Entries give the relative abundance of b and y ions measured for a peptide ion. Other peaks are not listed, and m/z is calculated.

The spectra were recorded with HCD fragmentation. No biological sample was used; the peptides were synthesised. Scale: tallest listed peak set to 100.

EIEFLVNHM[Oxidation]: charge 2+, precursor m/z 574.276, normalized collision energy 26
m/z 982.499 (I=3.0) [b8]
m/z 905.419 (I=75.0) [y7]
m/z 776.376 (I=71.0) [y6]
m/z 731.397 (I=2.0) [b6]
m/z 632.329 (I=6.0) [b5]
m/z 629.308 (I=79.0) [y5]
m/z 519.245 (I=11.0) [b4]
m/z 516.224 (I=100.0) [y4]
m/z 509.755 (I=3.0) [y8++]
m/z 453.213 (I=5.0) [y7++]
m/z 417.155 (I=57.0) [y3]
m/z 388.692 (I=9.0) [y6++]
m/z 372.177 (I=19.0) [b3]
m/z 315.157 (I=4.0) [y5++]
m/z 303.112 (I=15.0) [y2]
m/z 243.134 (I=28.0) [b2]
m/z 166.053 (I=9.0) [y1]

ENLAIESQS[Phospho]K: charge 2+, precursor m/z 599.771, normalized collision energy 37
m/z 842.366 (I=19.0) [y7]
m/z 771.328 (I=21.0) [y6]
m/z 529.202 (I=19.0) [y4]
m/z 357.177 (I=30.0) [b3]
m/z 244.093 (I=100.0) [b2]
m/z 147.113 (I=55.0) [y1]

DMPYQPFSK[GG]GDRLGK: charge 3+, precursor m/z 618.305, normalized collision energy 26
m/z 1218.659 (I=8.0) [y10]
m/z 974.538 (I=2.0) [y8]
m/z 803.920 (I=100.0) [y13++]
m/z 755.394 (I=15.0) [y12++]
m/z 673.862 (I=12.0) [y11++]
m/z 645.368 (I=2.0) [y6]
m/z 609.833 (I=30.0) [y10++]
m/z 561.307 (I=1.0) [y9++]
m/z 487.773 (I=1.0) [y8++]
m/z 473.319 (I=2.0) [y4]
m/z 344.127 (I=1.0) [b3]
m/z 247.075 (I=8.0) [b2]